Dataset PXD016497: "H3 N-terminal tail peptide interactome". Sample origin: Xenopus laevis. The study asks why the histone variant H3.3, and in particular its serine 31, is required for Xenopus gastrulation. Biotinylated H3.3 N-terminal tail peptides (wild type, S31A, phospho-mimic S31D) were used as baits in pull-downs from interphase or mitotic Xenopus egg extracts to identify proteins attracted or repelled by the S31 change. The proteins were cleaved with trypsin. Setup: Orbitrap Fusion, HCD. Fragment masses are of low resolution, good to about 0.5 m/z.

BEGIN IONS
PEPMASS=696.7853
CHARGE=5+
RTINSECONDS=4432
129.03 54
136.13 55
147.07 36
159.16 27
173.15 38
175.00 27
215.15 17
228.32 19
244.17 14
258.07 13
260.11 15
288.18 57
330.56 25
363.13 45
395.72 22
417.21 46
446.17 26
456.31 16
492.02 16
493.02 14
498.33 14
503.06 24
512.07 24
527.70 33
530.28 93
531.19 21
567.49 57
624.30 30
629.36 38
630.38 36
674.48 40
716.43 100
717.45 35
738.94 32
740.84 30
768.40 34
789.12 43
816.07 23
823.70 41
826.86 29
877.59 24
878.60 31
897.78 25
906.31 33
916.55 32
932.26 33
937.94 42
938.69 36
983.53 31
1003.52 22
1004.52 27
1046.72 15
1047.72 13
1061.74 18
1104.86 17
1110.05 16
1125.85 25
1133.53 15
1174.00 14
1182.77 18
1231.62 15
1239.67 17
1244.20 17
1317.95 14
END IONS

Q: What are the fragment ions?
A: y1 +R at 175.00, y2 +L at 288.18, y3 +E at 417.21, y4 +L at 530.28, y5 +V at 629.36, y6 +S at 716.43, y8 +SL at 916.55, y9 +S at 1003.52, b8^2+ at 446.17, b10 +NQ at 1133.53, b10^2+ at 567.49, b15^2+ at 823.70, b19^2+ at 1061.74, b20^2+ +Q at 1125.85, b21^2+ +N at 1182.77, b21^3+ at 789.12, a4 at 456.31, y4 M+1 at 531.19, y6 M+1 at 717.45

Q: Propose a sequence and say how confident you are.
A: {"LKELHVGNNQIQTLGPEHLQNLSSLSVLELR": "very high, 98%"}

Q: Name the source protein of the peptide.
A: Leucine-rich repeat-containing protein 40 (lrrc40, Q6GPJ5), residues 267 to 297.

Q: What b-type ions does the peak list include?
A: b8, b10, b15, b19, b20 and b21.

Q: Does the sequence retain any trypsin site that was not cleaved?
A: Yes; the enzyme missed 1, after K2.

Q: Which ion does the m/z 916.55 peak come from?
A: That's y8 at m/z 916.55, in other words the last 8 residues (SLSVLELR), charge 1+.